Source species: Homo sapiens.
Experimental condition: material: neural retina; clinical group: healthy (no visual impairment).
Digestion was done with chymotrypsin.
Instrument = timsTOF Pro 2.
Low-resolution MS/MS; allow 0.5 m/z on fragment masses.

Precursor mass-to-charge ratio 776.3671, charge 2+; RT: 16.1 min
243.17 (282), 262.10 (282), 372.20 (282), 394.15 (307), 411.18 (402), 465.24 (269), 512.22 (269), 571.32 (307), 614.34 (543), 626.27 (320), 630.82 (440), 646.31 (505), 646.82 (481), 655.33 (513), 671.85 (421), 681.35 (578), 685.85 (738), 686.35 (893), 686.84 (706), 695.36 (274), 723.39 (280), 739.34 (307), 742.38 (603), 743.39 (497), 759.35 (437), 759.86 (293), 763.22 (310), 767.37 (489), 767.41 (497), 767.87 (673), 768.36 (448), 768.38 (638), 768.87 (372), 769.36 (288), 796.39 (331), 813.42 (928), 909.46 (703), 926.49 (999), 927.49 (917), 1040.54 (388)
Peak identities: b2 = 243.17, b3 = 372.20, y3 = 411.18, y4 = 512.22, b5 = 614.34, y5 = 626.27, y11^2 = 655.33, y6 = 739.34, b6 = 742.38, precursor-H2O^2 = 767.41, b7 = 813.42, b8 = 926.49, b9 = 1040.54
Putative peptide: IEEKNQALNTDNY - confident, 99%
Mods: none
Formula: C65H102N18O26
Calculated monoisotopic mass: 1550.7213 Da
Error: -1.0 ppm
Protein: Spectrin alpha chain, non-erythrocytic 1 (SPTAN1, Q13813)
Species: Homo sapiens
Measured neutral mass: 1550.720 Da